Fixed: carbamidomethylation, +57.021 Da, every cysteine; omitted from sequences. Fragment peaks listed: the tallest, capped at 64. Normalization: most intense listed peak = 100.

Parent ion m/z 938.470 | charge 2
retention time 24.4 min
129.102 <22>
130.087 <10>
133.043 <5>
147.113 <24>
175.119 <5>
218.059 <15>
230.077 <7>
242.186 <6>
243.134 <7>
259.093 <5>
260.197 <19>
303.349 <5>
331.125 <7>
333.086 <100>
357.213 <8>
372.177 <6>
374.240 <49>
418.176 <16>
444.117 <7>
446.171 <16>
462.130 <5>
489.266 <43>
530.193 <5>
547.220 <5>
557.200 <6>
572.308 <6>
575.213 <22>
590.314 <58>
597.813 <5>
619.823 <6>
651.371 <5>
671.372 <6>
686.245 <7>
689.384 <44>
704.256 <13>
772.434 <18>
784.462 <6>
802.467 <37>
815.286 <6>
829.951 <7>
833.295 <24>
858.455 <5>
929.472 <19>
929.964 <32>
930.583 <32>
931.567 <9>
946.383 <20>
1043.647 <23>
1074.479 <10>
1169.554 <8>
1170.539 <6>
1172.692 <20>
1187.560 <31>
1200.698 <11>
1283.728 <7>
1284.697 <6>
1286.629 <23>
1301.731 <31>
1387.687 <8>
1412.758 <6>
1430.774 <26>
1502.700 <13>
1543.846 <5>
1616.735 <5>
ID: CGDLEEELKIVTN[Deamidated]NLK (98%)
PTMs: deamidation on N13
Formula: C79H134N20O30S
Theoretical neutral mass: 1874.9295 Da
Intensity explained: 91%
Protein: Tropomyosin beta chain (TPM2, P07951)
Protein positions: 190-205
Taxon: Homo sapiens
Neutral mass: 1874.925 Da
Explained peaks: y1-H2O 129.10, y1-NH3 130.09, a1 133.04, y1 147.11, b2 218.06, internal N[Deamidated]N 230.08, y2-H2O 242.19, internal LE 243.13, internal EE 259.09, y2 260.20, internal TN[Deamidated]N 331.13, b3 333.09, y3-NH3 357.21, internal LEE 372.18, y3 374.24, a4 418.18, b4 446.17, y4 489.27, a5 547.22, b5-H2O 557.20, y5-H2O 572.31, b5 575.21, y5 590.31, y11++ 651.37, y6-H2O 671.37, b6-H2O 686.25, y6 689.38, b6 704.26, y13++ 772.43, y7-H2O 784.46, y7 802.47, b7-H2O 815.29, y14++ 829.95, b7 833.30, y15++ 858.46, precursor-H2O++ 929.47, precursor-NH3++ 929.96, b8 946.38, y9 1043.65, b9 1074.48, b10-H2O 1169.55, b10-NH3 1170.54, y10 1172.69, b10 1187.56, y11-H2O 1283.73, y11-NH3 1284.70, b11 1286.63, y11 1301.73, b12 1387.69, y12-H2O 1412.76, y12 1430.77, b13 1502.70, y13 1543.85, b14 1616.74

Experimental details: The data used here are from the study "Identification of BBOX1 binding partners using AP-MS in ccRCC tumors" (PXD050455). The material is from Homo sapiens. Conditions of this sample: material: cell-derived xenograft tumor; extract: HA-agarose immunoprecipitate, tryptic digest. The protein sample was treated with trypsin for digestion. Precursors were fragmented using HCD; instrument: Q Exactive HF.